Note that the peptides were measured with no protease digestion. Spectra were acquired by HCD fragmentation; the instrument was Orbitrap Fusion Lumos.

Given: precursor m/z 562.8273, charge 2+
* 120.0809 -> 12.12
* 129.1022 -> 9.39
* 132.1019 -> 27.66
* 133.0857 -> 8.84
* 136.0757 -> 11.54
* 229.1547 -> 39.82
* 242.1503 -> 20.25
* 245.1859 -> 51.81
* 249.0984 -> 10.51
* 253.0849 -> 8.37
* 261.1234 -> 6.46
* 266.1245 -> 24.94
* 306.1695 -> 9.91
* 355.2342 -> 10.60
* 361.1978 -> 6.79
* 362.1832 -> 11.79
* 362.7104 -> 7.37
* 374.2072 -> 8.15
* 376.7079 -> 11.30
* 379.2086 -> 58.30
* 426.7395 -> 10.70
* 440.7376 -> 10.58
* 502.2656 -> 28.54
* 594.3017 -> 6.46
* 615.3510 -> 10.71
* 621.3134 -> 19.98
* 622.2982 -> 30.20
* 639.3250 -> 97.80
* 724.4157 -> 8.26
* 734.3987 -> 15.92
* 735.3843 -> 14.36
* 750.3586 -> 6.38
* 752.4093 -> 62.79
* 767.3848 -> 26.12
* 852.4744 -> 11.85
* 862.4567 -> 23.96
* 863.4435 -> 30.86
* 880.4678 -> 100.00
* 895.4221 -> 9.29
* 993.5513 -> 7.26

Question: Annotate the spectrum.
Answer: 880.4678 -> b7, 639.3250 -> b5, 752.4093 -> b6, 379.2086 -> b3, 245.1859 -> y2, 863.4435 -> b7-NH3, 622.2982 -> b5-NH3, 502.2656 -> internal-PYIQ, 132.1019 -> y1, 266.1245 -> b2, 862.4567 -> b7-H2O, 242.1503 -> internal-IQ, 621.3134 -> b5-H2O, 734.3987 -> b6-H2O, 735.3843 -> b6-NH3, 852.4744 -> a7, 362.1832 -> b3-NH3, 136.0757 -> imm. Y, 376.7079 -> b6(2+), 615.3510 -> internal-PYIQI, 355.2342 -> y3-H2O, 440.7376 -> b7(2+), 249.0984 -> b2-NH3, 724.4157 -> a6, 374.2072 -> internal-LPY, 993.5513 -> b8, 361.1978 -> b3-H2O, 261.1234 -> internal-PY

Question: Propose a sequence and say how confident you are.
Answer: QHLPYIQIL (confidence 0.99)